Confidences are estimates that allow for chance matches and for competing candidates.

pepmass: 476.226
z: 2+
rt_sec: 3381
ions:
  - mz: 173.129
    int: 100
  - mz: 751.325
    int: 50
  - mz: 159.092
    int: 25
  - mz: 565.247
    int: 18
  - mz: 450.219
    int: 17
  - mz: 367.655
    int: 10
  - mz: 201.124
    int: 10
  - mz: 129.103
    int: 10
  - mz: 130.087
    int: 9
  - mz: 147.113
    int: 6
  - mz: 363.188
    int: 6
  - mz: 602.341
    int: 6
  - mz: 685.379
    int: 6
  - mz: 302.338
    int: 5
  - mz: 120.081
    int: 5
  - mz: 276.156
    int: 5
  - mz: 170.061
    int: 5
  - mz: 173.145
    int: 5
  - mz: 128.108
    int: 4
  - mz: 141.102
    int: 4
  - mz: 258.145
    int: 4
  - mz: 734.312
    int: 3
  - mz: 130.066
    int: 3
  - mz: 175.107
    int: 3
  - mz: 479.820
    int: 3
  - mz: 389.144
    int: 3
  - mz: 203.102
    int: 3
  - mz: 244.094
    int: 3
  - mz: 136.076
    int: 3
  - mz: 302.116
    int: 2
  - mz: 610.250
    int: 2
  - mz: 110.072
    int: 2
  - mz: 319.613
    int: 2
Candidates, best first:
  SLWDSSEK - very strong, 99%
Molecular formula: C41H62N10O16 | Share of listed intensity explained: 81% | Bonds covered: 6 of 7 | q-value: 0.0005 | Taxon: Saccharomyces cerevisiae | Order not shown by the fragments: S1-L2
Labelled peaks:
y1-H2O 129.103
y1-NH3 130.087
y1 147.113
Imm-W 159.092
a2 173.129
b2 201.124
y2-H2O 258.145
y2 276.156
WD internal 302.116
y3 363.188
y6-NH3^2 367.655
WDS internal 389.144
y4 450.219
y5 565.247
y6 751.325

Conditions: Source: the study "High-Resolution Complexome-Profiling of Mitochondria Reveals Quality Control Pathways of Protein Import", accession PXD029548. organism=Saccharomyces cerevisiae. Conditions of this sample: material: isolated mitochondria; extract: digitonin-solubilised protein complexes, blue native gel slice; fraction: gel slice 113. Peptides were generated by digestion with trypsin. Spectra were acquired on Orbitrap Exploris 480.